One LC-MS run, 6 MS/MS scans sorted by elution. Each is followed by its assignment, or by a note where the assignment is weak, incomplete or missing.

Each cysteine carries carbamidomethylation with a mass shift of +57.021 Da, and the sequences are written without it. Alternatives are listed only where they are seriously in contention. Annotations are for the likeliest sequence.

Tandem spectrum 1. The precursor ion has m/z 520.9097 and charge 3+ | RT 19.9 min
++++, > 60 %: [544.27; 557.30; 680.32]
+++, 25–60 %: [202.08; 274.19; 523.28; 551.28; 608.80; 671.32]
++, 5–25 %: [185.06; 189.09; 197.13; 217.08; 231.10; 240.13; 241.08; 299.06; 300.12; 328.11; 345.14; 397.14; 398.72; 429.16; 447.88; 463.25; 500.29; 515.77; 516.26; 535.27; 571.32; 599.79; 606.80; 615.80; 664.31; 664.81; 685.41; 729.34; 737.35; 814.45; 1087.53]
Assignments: 185.06: b2-NH3+, 189.09: internal SE-CO, 202.08: b2+, 217.08: internal SE, 274.19: y2+, 328.11: b3-NH3+, 345.14: b3+, 398.72: y7-H2O++, 463.25: y8-H2O++, 500.29: y4+, 515.77: y9++, 516.26: y9++ isotope, 535.27: y10-H2O++, 544.27: y10++, 557.30: y5+, 599.79: y11-H2O++, 608.80: y11++, 671.32: y12-H2O++, 680.32: y12++, 685.41: y6+, 737.35: y13++, 814.45: y7+, 1087.53: y10+
Candidate: SNE[Methyl]EGSEEKGPEVR (good, 90%)

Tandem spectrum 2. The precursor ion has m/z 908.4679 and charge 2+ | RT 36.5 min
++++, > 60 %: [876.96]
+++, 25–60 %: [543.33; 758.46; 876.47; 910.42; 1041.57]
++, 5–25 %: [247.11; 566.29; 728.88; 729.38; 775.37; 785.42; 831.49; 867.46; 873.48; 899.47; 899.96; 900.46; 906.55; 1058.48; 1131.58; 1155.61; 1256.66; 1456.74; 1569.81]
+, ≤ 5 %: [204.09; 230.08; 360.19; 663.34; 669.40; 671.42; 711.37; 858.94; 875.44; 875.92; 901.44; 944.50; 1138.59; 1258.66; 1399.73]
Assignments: 247.11: b2+, 360.19: b3+, 543.33: y5+, 671.42: y6+, 711.37: b7-CH4SO+, 728.88: y14++, 729.38: y14++ isotope, 758.46: y7+, 775.37: b7+, 785.42: y15++, 858.94: y16++, 873.48: y8+, 876.47: parent-CH4SO++, 899.47: parent-H2O++, 899.96: parent-NH3++, 900.46: parent-NH3++ isotope, 944.50: y9+, 1041.57: y10+, 1058.48: b10+, 1138.59: y11-NH3+, 1155.61: y11+, 1256.66: y12+, 1399.73: y13+, 1456.74: y14+, 1569.81: y15+
Candidate: VM[Oxidation]LGE[Methyl]TNPADSKPGTIR (good, 90%)

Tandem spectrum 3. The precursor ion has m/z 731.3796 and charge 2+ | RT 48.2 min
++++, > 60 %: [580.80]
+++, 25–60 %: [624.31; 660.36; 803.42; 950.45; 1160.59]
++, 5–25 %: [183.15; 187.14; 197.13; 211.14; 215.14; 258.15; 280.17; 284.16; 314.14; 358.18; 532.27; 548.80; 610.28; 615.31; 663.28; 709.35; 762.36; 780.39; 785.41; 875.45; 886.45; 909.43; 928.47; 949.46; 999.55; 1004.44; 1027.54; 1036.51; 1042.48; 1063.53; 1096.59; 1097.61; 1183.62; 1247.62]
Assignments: 183.15: internal PL-CO, 187.14: a2+, 197.13: b2-H2O+, 211.14: internal PL, 215.14: b2+, 258.15: y2-H2O+, 284.16: b3-H2O+, 358.18: internal PLM[Oxidation], 532.27: y9++, 548.80: y10-CH4SO++, 580.80: y10++, 615.31: y11-H2O++, 624.31: y11++, 660.36: y6+, 785.41: y7-H2O+, 803.42: y7+, 886.45: y8-CH4SO+, 950.45: y8+, 1063.53: y9+, 1096.59: y10-CH4SO+, 1160.59: y10+, 1183.62: y11-CH4SO+, 1247.62: y11+
Candidate: ITSPLM[Oxidation]E[Methyl]PSSIEK (good, 90%)

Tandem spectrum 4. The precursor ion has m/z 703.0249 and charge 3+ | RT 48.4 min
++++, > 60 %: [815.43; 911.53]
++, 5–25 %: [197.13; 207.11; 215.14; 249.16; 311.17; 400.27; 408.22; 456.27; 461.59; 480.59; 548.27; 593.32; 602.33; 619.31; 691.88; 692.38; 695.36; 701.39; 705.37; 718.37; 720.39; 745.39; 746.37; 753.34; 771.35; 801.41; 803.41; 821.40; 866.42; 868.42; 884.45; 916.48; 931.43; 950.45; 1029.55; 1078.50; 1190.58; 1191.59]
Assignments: 197.13: internal PV, 207.11: a2+, 215.14: internal LT, 408.22: y7++, 548.27: y4+, 619.31: y5+, 718.37: y6+, 803.41: b7-H2O+, 815.43: y7+, 821.40: b7+, 916.48: y8+, 950.45: b8+, 1029.55: y9+, 1078.50: b9+, 1191.59: b10+
Candidate: AYKSELEEQLTPVAE[Methyl]ETR (speculative, 20%); AYKSELEEQLTPVAEE[Methyl]TR (speculative, 20%)

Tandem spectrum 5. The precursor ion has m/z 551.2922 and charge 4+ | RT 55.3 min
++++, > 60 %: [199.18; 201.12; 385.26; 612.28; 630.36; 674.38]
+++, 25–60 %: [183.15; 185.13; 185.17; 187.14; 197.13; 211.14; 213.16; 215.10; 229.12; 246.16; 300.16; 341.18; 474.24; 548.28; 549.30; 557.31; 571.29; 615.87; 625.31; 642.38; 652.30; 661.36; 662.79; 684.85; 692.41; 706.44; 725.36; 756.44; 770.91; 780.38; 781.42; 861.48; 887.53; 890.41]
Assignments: 215.10: b2+, 548.28: y5-CH4SO+, 612.28: y5+, 684.85: y12++, 725.36: y6+
Candidate: VDLPDKYPFKSPSIGFM[Oxidation]NK with an M+3 precursor (tentative, 60%)

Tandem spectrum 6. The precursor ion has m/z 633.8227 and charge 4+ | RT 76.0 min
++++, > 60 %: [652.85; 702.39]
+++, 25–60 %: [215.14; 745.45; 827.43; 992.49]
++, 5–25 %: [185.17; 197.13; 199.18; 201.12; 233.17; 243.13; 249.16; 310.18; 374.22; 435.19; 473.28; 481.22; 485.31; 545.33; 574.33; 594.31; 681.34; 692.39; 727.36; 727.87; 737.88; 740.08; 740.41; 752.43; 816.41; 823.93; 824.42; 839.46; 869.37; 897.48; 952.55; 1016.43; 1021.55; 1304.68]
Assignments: 435.19: b7++, 481.22: b4-H2O+, 594.31: b5-H2O+, 652.85: y11++, 692.39: y6+, 702.39: y12++, 869.37: b7+, 1016.43: b8+, 1021.55: y9+, 1304.68: y11+
Candidate: M[Oxidation]HITLCD[Dehydrated]FIVPWDTLSTTQKK (speculative, 20%); M[Oxidation]HIT[Dehydrated]LCDFIVPWDTLSTTQKK (speculative, 15%)

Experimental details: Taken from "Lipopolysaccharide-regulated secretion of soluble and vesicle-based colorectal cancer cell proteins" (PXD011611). Organism: Homo sapiens. Conditioned medium collected after 18 h ± LPS, concentrated, ultracentrifuged into EV pellet and soluble fraction; SDS-PAGE, lanes cut in 3 slices, in-gel trypsin digestion; nanoLC C18 60 min gradient, Q Exactive top-10 HCD DDA. Recorded for this sample: health: colorectal cancer. The enzyme used for digestion was trypsin. Instrument: Q Exactive, HCD.